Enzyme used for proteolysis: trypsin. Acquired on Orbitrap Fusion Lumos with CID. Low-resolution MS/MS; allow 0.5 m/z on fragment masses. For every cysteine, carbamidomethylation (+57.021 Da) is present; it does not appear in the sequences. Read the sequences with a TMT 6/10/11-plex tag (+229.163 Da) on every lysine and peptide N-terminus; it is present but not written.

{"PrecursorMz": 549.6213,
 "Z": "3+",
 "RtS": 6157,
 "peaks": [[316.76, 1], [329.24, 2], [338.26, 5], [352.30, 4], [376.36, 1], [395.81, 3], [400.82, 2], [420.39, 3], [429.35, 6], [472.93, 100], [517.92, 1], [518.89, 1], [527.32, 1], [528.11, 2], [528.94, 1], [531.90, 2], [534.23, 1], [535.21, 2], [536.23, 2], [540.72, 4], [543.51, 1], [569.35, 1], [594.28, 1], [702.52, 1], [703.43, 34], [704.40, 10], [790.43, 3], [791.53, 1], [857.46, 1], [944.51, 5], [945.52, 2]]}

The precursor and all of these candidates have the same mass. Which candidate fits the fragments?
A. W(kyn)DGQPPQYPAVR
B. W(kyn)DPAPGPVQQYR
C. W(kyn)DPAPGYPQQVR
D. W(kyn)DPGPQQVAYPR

Chosen: B (W(kyn)DPAPGPVQQYR).

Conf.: very likely, 90%
Assigned peaks:
- y2, 338.26
- b4++, 352.30
- y6++, 395.81
- b6++, 429.35
- y8++, 472.93
- b2, 535.21
- b4, 703.43
- b4 isotope, 704.40
- y6, 790.43
- y6 isotope, 791.53
- y8, 944.51
- y8 isotope, 945.52